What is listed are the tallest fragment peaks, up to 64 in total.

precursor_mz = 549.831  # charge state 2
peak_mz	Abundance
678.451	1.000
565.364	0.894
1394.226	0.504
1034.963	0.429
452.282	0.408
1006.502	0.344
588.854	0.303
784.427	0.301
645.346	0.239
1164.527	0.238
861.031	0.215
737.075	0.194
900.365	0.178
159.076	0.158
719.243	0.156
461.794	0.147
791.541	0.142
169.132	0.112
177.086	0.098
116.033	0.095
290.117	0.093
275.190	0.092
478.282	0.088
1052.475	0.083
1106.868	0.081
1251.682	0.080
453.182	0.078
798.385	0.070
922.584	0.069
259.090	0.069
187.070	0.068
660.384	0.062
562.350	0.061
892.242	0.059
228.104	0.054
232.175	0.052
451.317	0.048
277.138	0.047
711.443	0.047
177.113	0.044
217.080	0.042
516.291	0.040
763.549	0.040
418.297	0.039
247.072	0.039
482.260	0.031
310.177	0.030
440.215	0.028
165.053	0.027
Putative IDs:
  [TMTpro]-FLLLMAS, 95%
Modified residues: a TMTpro tag on the N-terminus
From protein: Protein-arginine deiminase type-2 (PADI2, Q9Y2J8)
Residues: 487-493
Protein's organism: Homo sapiens
Peptide ends: one end was not made by the enzyme
Ion assignments:
159.076 → y(2)-H2O
177.086 → y(2)
290.117 → y(3)-H2O
452.282 → b(1)
516.291 → y(5)-H2O
565.364 → b(2)
678.451 → b(3)
791.541 → b(4)
922.584 → b(5)

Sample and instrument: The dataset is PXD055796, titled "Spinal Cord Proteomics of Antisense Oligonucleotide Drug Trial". The sample was sourced from Homo sapiens. The sample was digested using trypsin. Run on Orbitrap Astral, fragmented with HCD.